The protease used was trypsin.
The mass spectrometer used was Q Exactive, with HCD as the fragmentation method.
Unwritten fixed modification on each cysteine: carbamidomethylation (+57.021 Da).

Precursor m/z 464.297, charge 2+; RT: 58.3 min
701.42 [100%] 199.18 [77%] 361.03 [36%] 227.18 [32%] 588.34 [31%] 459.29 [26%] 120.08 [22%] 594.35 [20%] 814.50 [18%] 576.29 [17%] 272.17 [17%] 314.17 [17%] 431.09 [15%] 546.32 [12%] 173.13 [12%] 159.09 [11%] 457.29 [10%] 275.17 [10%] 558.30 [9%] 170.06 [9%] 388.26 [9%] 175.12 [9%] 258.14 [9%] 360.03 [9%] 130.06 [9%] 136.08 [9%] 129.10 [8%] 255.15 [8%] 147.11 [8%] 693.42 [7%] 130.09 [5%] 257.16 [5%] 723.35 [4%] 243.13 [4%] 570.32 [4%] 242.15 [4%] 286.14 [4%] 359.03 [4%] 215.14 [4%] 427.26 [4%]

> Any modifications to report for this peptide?
Modifications to report: none.

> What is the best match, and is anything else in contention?
1) LLLEALQK [99%]

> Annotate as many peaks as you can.
y1-H2O 129.10
y1-NH3 130.09
y1 147.11
a2 199.18
int LE-CO 215.14
b2 227.18
int LQ 242.15
int LE 243.13
y2-H2O 257.16
y2-NH3 258.14
y2 275.17
int LEA 314.17
y3 388.26
int LLEA 427.26
y4 459.29
y5-H2O 570.32
y5 588.34
y6 701.42
y7 814.50